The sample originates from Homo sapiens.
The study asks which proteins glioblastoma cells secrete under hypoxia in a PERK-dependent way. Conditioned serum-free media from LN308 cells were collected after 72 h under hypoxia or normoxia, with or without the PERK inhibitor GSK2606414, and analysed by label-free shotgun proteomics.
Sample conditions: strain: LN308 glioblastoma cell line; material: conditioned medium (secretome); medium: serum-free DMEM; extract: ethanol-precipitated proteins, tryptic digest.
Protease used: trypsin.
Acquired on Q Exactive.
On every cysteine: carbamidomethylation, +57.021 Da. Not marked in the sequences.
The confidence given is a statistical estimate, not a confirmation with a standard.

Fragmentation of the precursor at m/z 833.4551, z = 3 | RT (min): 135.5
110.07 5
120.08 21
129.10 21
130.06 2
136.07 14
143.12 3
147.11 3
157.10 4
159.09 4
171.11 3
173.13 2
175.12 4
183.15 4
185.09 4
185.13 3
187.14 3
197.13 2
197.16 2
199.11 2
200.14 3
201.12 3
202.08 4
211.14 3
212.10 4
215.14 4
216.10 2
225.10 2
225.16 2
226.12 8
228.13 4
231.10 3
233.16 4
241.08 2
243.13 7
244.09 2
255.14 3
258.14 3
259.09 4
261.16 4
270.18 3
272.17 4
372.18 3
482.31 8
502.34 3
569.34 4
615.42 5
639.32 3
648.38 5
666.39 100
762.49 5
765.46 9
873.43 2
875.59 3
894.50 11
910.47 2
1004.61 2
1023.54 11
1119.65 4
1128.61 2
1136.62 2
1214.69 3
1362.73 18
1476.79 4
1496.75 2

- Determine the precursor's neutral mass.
  2497.343 Da, i.e. (m/z − 1.00728) × 3.

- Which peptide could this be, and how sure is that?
  KLLFLFLEDNELEEVPSPLPR (99%)

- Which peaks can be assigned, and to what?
  120.08 -> immonium F; 157.10 -> int PS-CO; 175.12 -> y1; 183.15 -> int PL-CO; 185.09 -> int PS; 197.13 -> int VP; 211.14 -> int PL; 215.14 -> int LE-CO; 216.10 -> int NE-CO; 225.16 -> b2-NH3; 231.10 -> int EE-CO; 233.16 -> int LF-CO; 241.08 -> int EE-H2O; 243.13 -> int LE; 244.09 -> int NE; 255.14 -> y2-NH3; 259.09 -> int EE; 261.16 -> int LF; 272.17 -> y2; 372.18 -> int ELE; 482.31 -> y4; 502.34 -> b4; 569.34 -> y5; 615.42 -> b5; 648.38 -> y6-H2O; 666.39 -> y6; 762.49 -> b6; 765.46 -> y7; 894.50 -> y8; 1004.61 -> b8; 1023.54 -> y9; 1119.65 -> b9; 1136.62 -> y10; 1362.73 -> b11

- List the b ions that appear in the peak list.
  b4, b5, b6, b8, b9 and b11.

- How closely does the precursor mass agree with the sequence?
  The deviation from the calculated m/z of 833.4562 is -1.3 ppm.